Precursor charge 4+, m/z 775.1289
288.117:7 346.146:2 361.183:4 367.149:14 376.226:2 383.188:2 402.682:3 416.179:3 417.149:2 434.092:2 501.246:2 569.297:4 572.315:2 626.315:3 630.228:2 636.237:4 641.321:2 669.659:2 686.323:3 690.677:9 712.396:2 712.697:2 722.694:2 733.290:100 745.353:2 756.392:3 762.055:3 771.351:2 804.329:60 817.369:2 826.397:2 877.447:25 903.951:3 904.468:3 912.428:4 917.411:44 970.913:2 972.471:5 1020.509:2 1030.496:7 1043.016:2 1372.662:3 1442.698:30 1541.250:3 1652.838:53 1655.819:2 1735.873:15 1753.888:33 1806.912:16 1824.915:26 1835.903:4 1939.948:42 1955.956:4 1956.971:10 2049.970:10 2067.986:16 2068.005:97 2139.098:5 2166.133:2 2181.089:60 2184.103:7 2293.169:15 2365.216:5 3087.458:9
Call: KNQLEVMREQDAPITADQLLAPC[Carbamidomethyl]DGER [90%]
Modified residues: carbamidomethylation on C23 | Mass error: -3.3 ppm | Protein's organism: Escherichia coli | Neutral mass: 3096.486 Da | Stretches of unproven order: K1-V6, M7-A12, P13-I14, C23-D24, G25-R27
Peak labels: {"internal TAD": 288.117, "y3": 361.183, "y6²⁺": 367.149, "internal TADQ": 416.179, "internal PITADQ": 626.315, "y5": 636.237, "b6": 712.396, "y6": 733.290, "y7": 804.329, "b15²⁺": 877.447, "b16-H2O²⁺": 903.951, "y17-H2O²⁺": 912.428, "y8": 917.411, "y9": 1030.496, "b12": 1442.698, "b14": 1652.838, "b15-H2O": 1735.873, "b15": 1753.888, "b16-H2O": 1806.912, "b16": 1824.915, "b17": 1939.948, "b18": 2068.005, "b19": 2181.089, "b21": 2365.216}

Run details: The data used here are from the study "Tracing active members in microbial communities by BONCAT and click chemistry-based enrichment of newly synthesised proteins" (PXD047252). The study covers Saccharomyces cerevisiae and Escherichia coli str. K-12 substr. W3110. Experimental condition: extract: newly synthesised protein eluate (amino acid-blocked streptavidin beads). Digestion protease: trypsin. Acquisition instrument: Bruker Daltonics timsTOF series.